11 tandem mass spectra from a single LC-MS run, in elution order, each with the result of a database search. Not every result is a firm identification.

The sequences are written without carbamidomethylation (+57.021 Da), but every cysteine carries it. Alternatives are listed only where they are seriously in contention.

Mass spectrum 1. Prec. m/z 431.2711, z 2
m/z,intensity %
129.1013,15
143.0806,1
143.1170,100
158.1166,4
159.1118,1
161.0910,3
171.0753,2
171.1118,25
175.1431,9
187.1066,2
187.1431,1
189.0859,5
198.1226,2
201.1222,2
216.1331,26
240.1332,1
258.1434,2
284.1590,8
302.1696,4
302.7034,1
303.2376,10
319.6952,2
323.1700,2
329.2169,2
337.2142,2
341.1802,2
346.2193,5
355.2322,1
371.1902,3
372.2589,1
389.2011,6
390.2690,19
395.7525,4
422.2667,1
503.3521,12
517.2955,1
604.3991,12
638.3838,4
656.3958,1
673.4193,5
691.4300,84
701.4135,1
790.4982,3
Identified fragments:
175.1431 → y1 +K[Dimethyl]
303.2376 → y2 +K
390.2690 → y3 +S
503.3521 → y4 +I
604.3991 → y5 +T
302.7034 → y5++
691.4300 → y6 +S
346.2193 → y6++
790.4982 → y7 +V
395.7525 → y7++
171.1118 → b2 +AV
258.1434 → b3 +S
158.1166 → y1-NH3
372.2589 → y3-H2O
673.4193 → y6-H2O
337.2142 → y6-H2O++
240.1332 → b3-H2O
341.1802 → b4-H2O
143.1170 → a2
422.2667 → precursor-H2O++
159.1118 → internal-VS-CO
161.0910 → internal-ST-CO
171.0753 → internal-ST-H2O
187.1066 → internal-VS
189.0859 → internal-ST
198.1226 → internal-SK-H2O
201.1222 → internal-IS
216.1331 → internal-SK
284.1590 → internal-STI-H2O
302.1696 → internal-STI
329.2169 → internal-ISK
389.2011 → internal-STIS
Putative peptide: AVSTISKK[Dimethyl] (likely, 65%) / AVSTISK[Dimethyl]K (unlikely, 25%)

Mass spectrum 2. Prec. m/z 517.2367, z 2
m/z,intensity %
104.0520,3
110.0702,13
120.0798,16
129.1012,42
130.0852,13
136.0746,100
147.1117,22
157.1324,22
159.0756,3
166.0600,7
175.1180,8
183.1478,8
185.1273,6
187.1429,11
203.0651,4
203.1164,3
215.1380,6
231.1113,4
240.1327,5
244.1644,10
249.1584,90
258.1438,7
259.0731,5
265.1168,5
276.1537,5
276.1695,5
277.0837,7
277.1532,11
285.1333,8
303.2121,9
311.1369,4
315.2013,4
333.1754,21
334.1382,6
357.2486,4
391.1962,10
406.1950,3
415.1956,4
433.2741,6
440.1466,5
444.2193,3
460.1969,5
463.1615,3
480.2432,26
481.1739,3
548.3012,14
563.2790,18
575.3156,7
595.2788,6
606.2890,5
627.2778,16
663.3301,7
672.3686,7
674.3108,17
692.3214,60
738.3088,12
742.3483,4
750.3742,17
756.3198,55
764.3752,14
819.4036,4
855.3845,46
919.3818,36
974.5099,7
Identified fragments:
147.1117 → y1 +K
276.1537 → y2 +E
333.1754 → y3 +G
480.2432 → y4 +F
627.2778 → y5 +M[Oxidation]
756.3198 → y6 +E
919.3818 → y7 +Y
460.1969 → y7++
277.1532 → b2 +LY
406.1950 → b3 +E
129.1012 → y1-H2O
130.0852 → y1-NH3
258.1438 → y2-H2O
563.2790 → y5-CH4SO
692.3214 → y6-CH4SO
738.3088 → y6-H2O
855.3845 → y7-CH4SO
249.1584 → a2
259.0731 → internal-EM[Oxidation]-H2O
277.0837 → internal-EM[Oxidation]
334.1382 → internal-FGE
440.1466 → internal-YEM[Oxidation]
481.1739 → internal-EM[Oxidation]FG
104.0520 → immonium M
120.0798 → immonium F
136.0746 → immonium Y
Putative peptide: LYEM[Oxidation]FGEK as its M+1 isotope (confident, 99%)
Mods: oxidation on M4; Calculated mass: 1031.4634 Da; Bond coverage: 7 of 7

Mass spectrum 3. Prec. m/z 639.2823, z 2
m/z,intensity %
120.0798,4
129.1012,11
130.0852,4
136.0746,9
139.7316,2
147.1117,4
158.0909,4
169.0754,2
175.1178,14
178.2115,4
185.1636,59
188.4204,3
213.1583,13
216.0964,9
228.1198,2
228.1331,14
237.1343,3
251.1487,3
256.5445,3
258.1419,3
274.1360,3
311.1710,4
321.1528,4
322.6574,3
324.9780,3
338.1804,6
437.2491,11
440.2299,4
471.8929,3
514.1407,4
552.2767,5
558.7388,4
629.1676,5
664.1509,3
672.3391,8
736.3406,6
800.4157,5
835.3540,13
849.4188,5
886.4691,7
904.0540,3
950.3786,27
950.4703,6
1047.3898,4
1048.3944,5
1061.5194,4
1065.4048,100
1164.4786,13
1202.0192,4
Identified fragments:
175.1178 → y1 +R
338.1804 → y2 +Y
437.2491 → y3 +V
552.2767 → y4 +D
835.3540 → y7 +D[Dehydrated]GE
950.3786 → y8 +D
1065.4048 → y9 +D
1164.4786 → y10 +V
213.1583 → b2 +LV
158.0909 → y1-NH3
321.1528 → y2-NH3
1047.3898 → y9-H2O
185.1636 → a2
136.0746 → immonium Y
1048.3944 → y9-H2O 13C
Putative peptide: LVDDD[Dehydrated]GEDVYR (possible, 55%) / LVDDDGE[Dehydrated]DVYR (unlikely, 30%)

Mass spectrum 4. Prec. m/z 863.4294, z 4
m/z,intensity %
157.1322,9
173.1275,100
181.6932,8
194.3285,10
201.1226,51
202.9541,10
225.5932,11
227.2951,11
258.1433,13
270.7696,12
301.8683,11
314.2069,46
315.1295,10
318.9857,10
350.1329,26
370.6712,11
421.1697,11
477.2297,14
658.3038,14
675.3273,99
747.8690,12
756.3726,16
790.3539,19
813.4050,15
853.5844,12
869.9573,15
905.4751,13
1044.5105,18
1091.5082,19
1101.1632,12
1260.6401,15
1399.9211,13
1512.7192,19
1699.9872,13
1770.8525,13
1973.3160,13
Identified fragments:
477.2297 → y4
675.3273 → y6 +PT
790.3539 → y7 +D
1260.6401 → y11
1512.7192 → y13 +HN[Deamidated]
813.4050 → y14++ +I
869.9573 → y15++ +I
905.4751 → y16++ +A
1044.5105 → y18++ +DY
201.1226 → b2 +SI
314.2069 → b3 +L
258.1433 → y2-H2O
658.3038 → y6-NH3
747.8690 → y13-H2O++
173.1275 → a2
315.1295 → internal-QAD
350.1329 → internal-ADY
421.1697 → internal-ADYA
Putative peptide: SILLHKEDNNQADYAIIHN[Deamidated]TLQKDPTNSEK (likely, 75%)

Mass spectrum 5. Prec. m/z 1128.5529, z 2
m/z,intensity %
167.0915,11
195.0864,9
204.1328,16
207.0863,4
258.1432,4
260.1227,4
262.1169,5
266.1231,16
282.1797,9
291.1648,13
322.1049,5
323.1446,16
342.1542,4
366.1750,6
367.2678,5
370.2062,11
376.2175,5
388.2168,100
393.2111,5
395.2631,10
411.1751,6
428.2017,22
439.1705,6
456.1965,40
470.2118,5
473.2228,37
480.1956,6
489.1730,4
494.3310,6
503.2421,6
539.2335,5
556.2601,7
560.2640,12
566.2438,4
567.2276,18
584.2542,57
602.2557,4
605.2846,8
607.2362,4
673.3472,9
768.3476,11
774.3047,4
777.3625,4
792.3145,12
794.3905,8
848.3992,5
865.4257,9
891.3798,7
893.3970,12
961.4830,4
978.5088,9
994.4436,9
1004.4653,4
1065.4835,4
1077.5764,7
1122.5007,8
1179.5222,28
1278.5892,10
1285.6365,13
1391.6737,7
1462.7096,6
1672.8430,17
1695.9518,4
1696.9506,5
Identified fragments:
204.1328 → y2 +GK
291.1648 → y3 +S
388.2168 → y4 +P
503.2421 → y5 +D
560.2640 → y6 +G
673.3472 → y7 +I
893.3970 → y9 +GM[Dioxidation]
994.4436 → y10 +T
1065.4835 → y11 +A
1122.5007 → y12 +G
1179.5222 → y13 +G
1278.5892 → y14 +V
1391.6737 → y15 +L
1462.7096 → y16 +A
1672.8430 → y18 +PI
262.1169 → b2 +NF
456.1965 → b4 +GH
584.2542 → b5 +Q
794.3905 → b7 +PI
865.4257 → b8 +A
978.5088 → b9 +L
1077.5764 → b10 +V
370.2062 → y4-H2O
439.1705 → b4-NH3
566.2438 → b5-H2O
567.2276 → b5-NH3
777.3625 → b7-NH3
848.3992 → b8-NH3
961.4830 → b9-NH3
428.2017 → a4
556.2601 → a5
167.0915 → internal-GH-CO
195.0864 → internal-GH
266.1231 → internal-HQ
282.1797 → internal-PIA
322.1049 → internal-TGM[Dioxidation]
323.1446 → internal-GHQ
342.1542 → internal-FGH
395.2631 → internal-PIAL
470.2118 → internal-FGHQ
494.3310 → internal-PIALV
Putative peptide: NFGHQPIALVGGATGM[Dioxidation]IGDPSGK (probable, 90%)
Mods: dioxidation on M16; Calculated mass: 2255.1005 Da; Bond coverage: 17 of 22

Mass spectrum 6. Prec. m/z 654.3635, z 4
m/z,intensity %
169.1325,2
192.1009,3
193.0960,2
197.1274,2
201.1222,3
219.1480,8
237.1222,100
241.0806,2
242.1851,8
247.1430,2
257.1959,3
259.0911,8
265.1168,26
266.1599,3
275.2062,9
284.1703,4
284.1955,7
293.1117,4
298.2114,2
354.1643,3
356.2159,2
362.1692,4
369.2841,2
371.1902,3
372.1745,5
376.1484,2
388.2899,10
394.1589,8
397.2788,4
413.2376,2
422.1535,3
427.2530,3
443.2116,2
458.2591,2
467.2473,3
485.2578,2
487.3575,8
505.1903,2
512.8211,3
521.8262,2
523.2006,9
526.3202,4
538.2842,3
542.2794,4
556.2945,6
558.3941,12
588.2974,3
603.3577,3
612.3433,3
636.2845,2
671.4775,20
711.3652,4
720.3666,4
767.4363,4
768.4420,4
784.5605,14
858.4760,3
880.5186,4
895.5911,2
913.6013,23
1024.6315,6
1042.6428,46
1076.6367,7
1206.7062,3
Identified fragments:
284.1703 → y2 +HK
767.4363 → y6
880.5186 → y7 +I
1076.6367 → y9 +PV
247.1430 → b2 +VF
362.1692 → b3 +D
858.4760 → b7
720.3666 → b12++
266.1599 → y2-H2O
711.3652 → b12-H2O++
219.1480 → a2
Putative peptide: VFDINIRPPHYSVPVINE[Methyl]LLHK (unlikely, 35%)

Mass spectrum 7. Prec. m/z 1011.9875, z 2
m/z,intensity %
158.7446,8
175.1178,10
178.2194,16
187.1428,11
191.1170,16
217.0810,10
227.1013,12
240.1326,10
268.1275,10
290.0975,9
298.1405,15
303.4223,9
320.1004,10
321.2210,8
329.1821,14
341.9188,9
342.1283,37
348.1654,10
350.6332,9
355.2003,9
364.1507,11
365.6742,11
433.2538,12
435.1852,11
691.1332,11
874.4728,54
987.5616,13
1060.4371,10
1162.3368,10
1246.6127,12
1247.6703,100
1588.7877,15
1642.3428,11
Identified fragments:
175.1178 → y1 +R
874.4728 → y7
987.5616 → y8 +L
1247.6703 → y10 +PY
1588.7877 → y13 +PED
435.1852 → b4
348.1654 → y2-NH3
191.1170 → a2
217.0810 → internal-DT
227.1013 → internal-PE
298.1405 → internal-PAE
342.1283 → internal-PED
364.1507 → internal-FDT
Putative peptide: AFDTPEDPYLPAEVLW[Trp->Kynurenin]R (possible, 40%)

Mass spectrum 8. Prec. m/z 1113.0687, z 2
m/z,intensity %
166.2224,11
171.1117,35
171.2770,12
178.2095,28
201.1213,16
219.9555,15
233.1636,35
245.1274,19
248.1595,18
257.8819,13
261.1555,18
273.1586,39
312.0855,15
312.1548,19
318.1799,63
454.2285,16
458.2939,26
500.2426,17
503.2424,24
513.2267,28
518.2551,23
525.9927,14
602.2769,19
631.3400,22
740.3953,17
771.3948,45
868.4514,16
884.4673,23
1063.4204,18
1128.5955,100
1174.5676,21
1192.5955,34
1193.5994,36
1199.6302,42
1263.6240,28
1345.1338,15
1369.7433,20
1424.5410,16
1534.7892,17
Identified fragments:
261.1555 → y2 +NK
518.2551 → y4 +EQ
631.3400 → y5 +I
1192.5955 → y10
1263.6240 → y11 +A
1534.7892 → y14 +TGI
171.1117 → b2 +VA
318.1799 → b3 +F
500.2426 → y4-H2O
771.3948 → y7-CH4SO
1128.5955 → y10-CH4SO
1199.6302 → y11-CH4SO
1369.7433 → y13-CH4SO
1193.5994 → y10 13C
Putative peptide: VAFISN[Deamidated]GTGIAPFLGM[Oxidation]IEQNK as its M+1 isotope (possible, 50%) / VAFISNGTGIAPFLGM[Oxidation]IEQNK as its M+2 isotope (unlikely, 35%)

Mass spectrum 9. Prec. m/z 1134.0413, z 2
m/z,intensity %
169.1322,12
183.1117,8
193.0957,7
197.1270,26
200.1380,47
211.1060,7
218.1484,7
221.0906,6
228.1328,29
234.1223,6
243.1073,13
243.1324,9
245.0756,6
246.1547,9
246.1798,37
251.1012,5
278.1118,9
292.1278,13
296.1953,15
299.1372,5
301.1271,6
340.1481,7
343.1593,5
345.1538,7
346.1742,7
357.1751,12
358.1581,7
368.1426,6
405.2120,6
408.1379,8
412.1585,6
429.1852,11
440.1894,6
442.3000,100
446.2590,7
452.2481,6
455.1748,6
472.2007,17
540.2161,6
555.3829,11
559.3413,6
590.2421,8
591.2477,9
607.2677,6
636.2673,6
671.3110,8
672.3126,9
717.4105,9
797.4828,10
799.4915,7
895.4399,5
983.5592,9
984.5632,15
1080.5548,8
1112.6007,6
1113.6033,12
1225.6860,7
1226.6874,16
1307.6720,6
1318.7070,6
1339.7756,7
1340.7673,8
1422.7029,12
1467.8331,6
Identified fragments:
218.1484 → y2 +AK
446.2590 → y4 +LD
559.3413 → y5 +L
717.4105 → y7 +SA
1080.5548 → y10 +SFE
1307.6720 → y13 +GAV
1422.7029 → y14 +N[Deamidated]
221.0906 → b2 +GY
200.1380 → y2-H2O
193.0957 → a2
Putative peptide: GYNFTYVN[Deamidated]GAVSFESALLDAK (likely, 65%)

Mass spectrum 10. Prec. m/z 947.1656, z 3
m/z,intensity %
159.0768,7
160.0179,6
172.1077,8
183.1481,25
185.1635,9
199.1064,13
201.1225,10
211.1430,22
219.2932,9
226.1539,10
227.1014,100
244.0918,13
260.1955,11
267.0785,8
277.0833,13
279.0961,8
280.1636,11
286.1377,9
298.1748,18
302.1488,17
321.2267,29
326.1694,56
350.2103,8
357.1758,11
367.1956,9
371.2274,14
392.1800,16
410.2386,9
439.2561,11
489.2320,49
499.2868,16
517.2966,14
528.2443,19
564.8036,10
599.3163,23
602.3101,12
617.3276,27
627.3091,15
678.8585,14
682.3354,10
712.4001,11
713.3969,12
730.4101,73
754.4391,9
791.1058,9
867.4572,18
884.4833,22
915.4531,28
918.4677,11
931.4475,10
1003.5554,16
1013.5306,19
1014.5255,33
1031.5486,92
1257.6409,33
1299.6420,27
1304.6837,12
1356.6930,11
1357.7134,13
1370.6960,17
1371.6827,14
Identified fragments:
260.1955 → y2 +IK
517.2966 → y4 +EQ
915.4531 → y8
1014.5255 → y9 +V
1299.6420 → y12 +GDL
1370.6960 → y13 +A
226.1539 → b2 +KP
617.3276 → b5 +IYD
730.4101 → b6 +I
884.4833 → b8 +PG
1031.5486 → b9 +F
564.8036 → b10++ +P
1257.6409 → b11 +E
1356.6930 → b12 +V
678.8585 → b12++
371.2274 → y3-NH3
499.2868 → y4-H2O
321.2267 → b3-H2O
599.3163 → b5-H2O
712.4001 → b6-H2O
867.4572 → b8-NH3
1013.5306 → b9-H2O
1003.5554 → a9
183.1481 → internal-PI-CO
199.1064 → internal-PE-CO
211.1430 → internal-PI
227.1014 → internal-PE
244.0918 → internal-AGD
279.0961 → internal-YD
286.1377 → internal-GDL
302.1488 → internal-PGF
326.1694 → internal-DIP
357.1758 → internal-LAGD
367.1956 → internal-LVD[Dehydrated]G
392.1800 → internal-IYD
439.2561 → internal-PEVL
489.2320 → internal-PIYD
528.2443 → internal-PGFPE
627.3091 → internal-PGFPEV
Putative peptide: KPIYDIPGFPEVLAGDLVD[Dehydrated]GLMEQIK (likely, 80%) / KPIYDIPGFPEVLAGDLVDGLME[Dehydrated]QIK (unlikely, 10%)

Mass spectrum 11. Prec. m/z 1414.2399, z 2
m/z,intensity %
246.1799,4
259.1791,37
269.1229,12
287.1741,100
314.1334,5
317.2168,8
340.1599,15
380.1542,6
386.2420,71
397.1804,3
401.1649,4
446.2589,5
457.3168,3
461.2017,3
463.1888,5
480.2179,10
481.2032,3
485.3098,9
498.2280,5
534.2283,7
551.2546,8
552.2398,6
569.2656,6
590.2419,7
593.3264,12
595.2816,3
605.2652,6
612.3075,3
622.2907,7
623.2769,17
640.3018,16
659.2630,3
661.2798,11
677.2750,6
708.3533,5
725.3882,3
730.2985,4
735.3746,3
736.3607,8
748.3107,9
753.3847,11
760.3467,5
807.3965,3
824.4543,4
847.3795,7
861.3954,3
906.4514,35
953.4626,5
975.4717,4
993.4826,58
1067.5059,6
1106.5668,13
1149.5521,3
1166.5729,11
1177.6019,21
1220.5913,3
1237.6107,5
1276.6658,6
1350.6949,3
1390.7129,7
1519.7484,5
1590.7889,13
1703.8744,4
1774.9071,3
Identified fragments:
246.1799 → y2 +VK
317.2168 → y3 +A
446.2589 → y4 +E
593.3264 → y5 +F
708.3533 → y6 +D
906.4514 → y8 +PT
993.4826 → y9 +S
1106.5668 → y10 +I
1177.6019 → y11 +A
1276.6658 → y12 +V
1390.7129 → y13 +N
1519.7484 → y14 +E
1590.7889 → y15 +A
1703.8744 → y16 +I
1774.9071 → y17 +A
287.1741 → b2 +[Delta:H(2)C(2)]-LF
386.2420 → b3 +V
485.3098 → b4 +V
824.4543 → b8
975.4717 → y9-H2O
259.1791 → a2
457.3168 → a4
269.1229 → internal-PGN
314.1334 → internal-PTD
340.1599 → internal-PGNA
397.1804 → internal-PGNAG
401.1649 → internal-SPTD
461.2017 → internal-PTDF
498.2280 → internal-PGNAGT
590.2419 → internal-PTDFE
661.2798 → internal-PTDFEA
Putative peptide: [Delta:H(2)C(2)]-LFVVPGNAGTAAIAENVAISPTDFEAVK (probable, 85%)
Mods: an acetaldehyde adduct on the N-terminus; Calculated mass: 2826.4804 Da; Bond coverage: 19 of 27

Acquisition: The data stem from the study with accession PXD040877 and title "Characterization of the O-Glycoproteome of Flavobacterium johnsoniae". The sample was prepared from Flavobacterium johnsoniae UW101. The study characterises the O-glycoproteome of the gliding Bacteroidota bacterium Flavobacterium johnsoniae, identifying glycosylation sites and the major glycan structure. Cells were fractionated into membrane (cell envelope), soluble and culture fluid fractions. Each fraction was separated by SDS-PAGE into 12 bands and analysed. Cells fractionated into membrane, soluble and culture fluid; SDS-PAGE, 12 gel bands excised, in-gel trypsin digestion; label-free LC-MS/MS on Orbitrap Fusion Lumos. Recorded for this sample: strain: UW101; material: soluble fraction; extract: SDS-PAGE gel bands, trypsin digest. Digestion enzyme: trypsin. MS instrument: Orbitrap Fusion Lumos.